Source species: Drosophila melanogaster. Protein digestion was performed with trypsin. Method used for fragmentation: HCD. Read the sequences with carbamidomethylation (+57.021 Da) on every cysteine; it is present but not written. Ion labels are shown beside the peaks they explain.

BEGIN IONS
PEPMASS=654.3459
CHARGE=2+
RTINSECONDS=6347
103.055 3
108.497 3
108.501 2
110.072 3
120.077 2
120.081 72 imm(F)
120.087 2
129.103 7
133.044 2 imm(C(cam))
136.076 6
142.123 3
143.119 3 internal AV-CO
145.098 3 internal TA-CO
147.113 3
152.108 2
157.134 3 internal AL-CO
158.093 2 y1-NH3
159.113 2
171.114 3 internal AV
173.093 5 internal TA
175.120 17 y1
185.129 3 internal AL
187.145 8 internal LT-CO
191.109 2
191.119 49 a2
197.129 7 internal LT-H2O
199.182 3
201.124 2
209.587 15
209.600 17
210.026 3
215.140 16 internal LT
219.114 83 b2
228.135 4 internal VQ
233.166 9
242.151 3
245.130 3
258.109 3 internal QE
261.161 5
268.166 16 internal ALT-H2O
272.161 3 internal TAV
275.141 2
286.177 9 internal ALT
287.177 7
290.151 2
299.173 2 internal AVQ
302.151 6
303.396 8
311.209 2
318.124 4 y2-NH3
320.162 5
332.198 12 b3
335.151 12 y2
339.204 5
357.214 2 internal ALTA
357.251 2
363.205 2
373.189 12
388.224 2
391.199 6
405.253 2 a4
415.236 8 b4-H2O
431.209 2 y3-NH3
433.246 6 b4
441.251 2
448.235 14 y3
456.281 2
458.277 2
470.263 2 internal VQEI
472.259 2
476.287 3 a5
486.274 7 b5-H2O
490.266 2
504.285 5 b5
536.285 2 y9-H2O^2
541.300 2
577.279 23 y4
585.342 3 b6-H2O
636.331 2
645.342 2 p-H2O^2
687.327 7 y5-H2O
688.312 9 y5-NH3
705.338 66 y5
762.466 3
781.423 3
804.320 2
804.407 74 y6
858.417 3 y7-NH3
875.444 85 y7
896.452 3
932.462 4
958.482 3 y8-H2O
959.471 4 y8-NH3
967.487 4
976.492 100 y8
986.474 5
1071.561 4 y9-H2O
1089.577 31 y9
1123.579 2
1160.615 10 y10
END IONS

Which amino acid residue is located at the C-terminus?
Arginine, R.

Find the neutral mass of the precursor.
Multiplying (m/z − 1.00728) by 2 gives a neutral mass of 1306.677 Da.

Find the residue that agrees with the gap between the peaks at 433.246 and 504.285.
Taking the difference yields 71.039, in agreement with alanine (A), residue mass 71.037.

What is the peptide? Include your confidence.
FALTAVQEICR
Chance of being right: 99%
Alternatives: none in contention

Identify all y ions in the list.
y1, y2, y3, y4, y5, y6, y7, y8, y9 and y10.

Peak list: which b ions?
b2, b3, b4 and b5.

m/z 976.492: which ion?
You are looking at y8 at m/z 976.492, which corresponds to the last 8 residues (TAVQEICR), charge 1+.

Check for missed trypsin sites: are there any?
Missed sites: 0.